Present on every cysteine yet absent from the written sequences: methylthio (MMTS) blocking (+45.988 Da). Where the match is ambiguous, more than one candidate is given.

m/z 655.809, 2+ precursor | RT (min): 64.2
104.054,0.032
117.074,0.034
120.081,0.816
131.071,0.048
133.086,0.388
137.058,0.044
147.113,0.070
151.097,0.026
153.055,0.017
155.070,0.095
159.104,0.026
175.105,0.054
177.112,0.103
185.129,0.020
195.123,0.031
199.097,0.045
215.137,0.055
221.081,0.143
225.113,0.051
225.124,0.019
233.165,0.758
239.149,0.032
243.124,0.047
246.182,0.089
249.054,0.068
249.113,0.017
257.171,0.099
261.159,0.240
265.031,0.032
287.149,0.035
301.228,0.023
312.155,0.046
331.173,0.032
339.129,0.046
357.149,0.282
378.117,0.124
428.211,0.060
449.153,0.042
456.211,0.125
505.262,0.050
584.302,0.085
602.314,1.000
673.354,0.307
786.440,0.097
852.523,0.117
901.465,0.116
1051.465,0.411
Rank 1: FLCDLAPGSDVK
Est. probability: 99%
Calculated monoisotopic mass: 1309.6046 Da
Bond coverage: 8 of 11
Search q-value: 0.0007
Precursor neutral mass: 1309.603 Da
Fragment annotation: imm(F) (120.081), y1 (147.113), internal-LA (185.129), a2 (233.165), y2 (246.182), b2 (261.159), internal-CD (265.031), internal-LCD (378.117), internal-CDLA (449.153), internal-PGSDV (456.211), y5 (505.262), y6-H2O (584.302), y6 (602.314), y7 (673.354), y8 (786.440), y9 (901.465)

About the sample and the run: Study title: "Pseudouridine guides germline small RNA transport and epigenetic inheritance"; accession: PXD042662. Source organism: Arabidopsis thaliana. Enzyme used for proteolysis: trypsin. Spectra from Orbitrap Exploris 480.